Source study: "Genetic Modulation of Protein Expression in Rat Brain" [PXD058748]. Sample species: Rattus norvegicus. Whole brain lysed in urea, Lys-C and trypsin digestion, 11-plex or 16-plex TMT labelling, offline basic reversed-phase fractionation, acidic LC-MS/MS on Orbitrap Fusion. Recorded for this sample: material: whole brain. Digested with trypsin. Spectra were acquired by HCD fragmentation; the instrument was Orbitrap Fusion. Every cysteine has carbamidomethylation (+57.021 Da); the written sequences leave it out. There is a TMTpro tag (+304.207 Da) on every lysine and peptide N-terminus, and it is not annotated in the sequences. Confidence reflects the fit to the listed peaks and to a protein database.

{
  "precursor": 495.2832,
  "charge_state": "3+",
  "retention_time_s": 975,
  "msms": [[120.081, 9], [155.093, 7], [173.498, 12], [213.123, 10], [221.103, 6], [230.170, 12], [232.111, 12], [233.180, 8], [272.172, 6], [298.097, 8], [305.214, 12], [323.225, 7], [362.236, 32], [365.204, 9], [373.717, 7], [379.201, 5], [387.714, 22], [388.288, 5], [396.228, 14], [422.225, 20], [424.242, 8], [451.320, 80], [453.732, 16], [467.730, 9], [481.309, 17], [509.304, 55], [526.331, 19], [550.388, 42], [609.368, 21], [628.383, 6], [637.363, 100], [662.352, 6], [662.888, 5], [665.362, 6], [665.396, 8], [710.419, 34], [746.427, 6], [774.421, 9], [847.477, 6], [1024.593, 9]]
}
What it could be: {"GFQHCVK": "99%"}
Theoretical neutral mass: 1482.8262 Da
Precursor mass error: +1.0 ppm
Neutral mass: 1482.828 Da
Order not fixed by the main ion series: none
Assigned peaks:
y1+ 451.32
y2+ 550.39
y3+ 710.42
y4+ 847.48
y4++ 424.24
b1+ 362.24
b2+ 509.30
b3+ 637.36
b4+ 774.42
b4++ 387.71
b5++ 467.73
b4-NH3++ 379.20
a2+ 481.31
a3+ 609.37
a4+ 746.43
int. HC 298.10
immonium F 120.08
tag ion 305.21